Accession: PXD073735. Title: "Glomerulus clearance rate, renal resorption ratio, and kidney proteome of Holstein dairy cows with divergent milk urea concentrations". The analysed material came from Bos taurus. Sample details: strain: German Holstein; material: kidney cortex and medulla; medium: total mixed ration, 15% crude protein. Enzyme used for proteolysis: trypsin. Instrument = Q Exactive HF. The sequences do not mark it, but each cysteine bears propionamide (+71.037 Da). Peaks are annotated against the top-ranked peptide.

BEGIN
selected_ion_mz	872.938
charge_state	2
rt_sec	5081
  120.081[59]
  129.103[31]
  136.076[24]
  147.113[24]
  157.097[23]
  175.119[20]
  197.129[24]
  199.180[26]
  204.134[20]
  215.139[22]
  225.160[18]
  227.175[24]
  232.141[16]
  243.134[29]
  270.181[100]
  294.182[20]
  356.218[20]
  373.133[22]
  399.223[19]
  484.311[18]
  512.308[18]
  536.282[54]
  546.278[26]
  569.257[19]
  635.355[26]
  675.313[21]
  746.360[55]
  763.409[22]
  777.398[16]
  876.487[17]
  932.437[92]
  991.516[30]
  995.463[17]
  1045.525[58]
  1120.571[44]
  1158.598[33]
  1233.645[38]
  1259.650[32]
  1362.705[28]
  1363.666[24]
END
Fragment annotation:
y1 +R 175.119
y2 +G 232.141
y4 +WQ 546.278
y5 +E 675.313
y6 +A 746.360
y7 +W 932.437
y8 +L 1045.525
y9 +L 1158.598
y10 +T 1259.650
b4 373.133
b6-H2O 569.257
Suggested sequence: ADADLTLLWAEWQGR
How sure: firm, 99%
Modified residues: none; Calculated monoisotopic mass: 1743.8580 Da; Matched intensity: 32%; Cleavages seen: 10 of 14; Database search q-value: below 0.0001; Order not shown by the fragments: A1-D4, W12-Q13
Probable second peptide in the scan: GVLLEIEDLQVNQFK/2 at m/z 872.98, with y1 147.113, b2 157.097, b3 270.181, y2 294.182, b5 512.308, y4 536.282, y5 635.355, y6 763.409, y8 991.516, y10 1233.645